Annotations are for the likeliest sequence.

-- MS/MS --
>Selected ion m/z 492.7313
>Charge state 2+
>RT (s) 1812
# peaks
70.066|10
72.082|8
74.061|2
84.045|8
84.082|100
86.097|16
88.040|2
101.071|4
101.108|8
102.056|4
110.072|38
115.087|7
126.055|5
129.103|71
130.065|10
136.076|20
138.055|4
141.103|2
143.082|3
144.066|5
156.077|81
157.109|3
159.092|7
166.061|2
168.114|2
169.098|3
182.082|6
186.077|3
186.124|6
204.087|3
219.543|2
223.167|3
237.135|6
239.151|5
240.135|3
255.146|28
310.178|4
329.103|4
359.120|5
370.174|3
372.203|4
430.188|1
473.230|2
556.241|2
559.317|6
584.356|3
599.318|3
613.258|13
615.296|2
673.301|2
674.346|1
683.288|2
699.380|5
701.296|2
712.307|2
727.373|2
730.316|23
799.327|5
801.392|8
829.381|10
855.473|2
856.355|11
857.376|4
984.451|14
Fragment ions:
* 72.082 = imm(V)
* 84.045 = imm(E-H2O)
* 84.082 = imm(K-NH3)
* 88.040 = imm(D)
* 101.108 = a1
* 102.056 = imm(E)
* 110.072 = imm(H)
* 156.077 = y1
* 159.092 = imm(W)
* 168.114 = b2-H2O
* 169.098 = b2-NH3
* 186.124 = b2
* 237.135 = y2-H2O
* 255.146 = y2
* 359.120 = internal-GGED
* 370.174 = y3
* 372.203 = b3
* 556.241 = y5
* 613.258 = y6
* 615.296 = b6
* 712.307 = b7-H2O
* 730.316 = b7
* 799.327 = y7
* 801.392 = a8
* 829.381 = b8
* 856.355 = y8
* 984.451 = parent
Possible sequences:
  KGWGGEDVH (99%)
Calculated monoisotopic mass: 983.4461 Da
Intensity explained: 64%
Bond coverage: 7 of 8
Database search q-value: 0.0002
Observed mass: 983.448 Da

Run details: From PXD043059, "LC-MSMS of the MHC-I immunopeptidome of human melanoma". The origin of the sample is Homo sapiens. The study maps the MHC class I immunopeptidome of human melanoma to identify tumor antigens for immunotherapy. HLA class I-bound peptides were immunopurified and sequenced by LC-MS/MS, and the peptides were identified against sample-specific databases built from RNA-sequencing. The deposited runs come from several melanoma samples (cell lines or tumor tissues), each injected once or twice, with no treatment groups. Sample details: extract: MHC class I immunoprecipitated peptides. Sample preparation did not include digestion with a protease. Tandem mass spectra were obtained on orbitrap.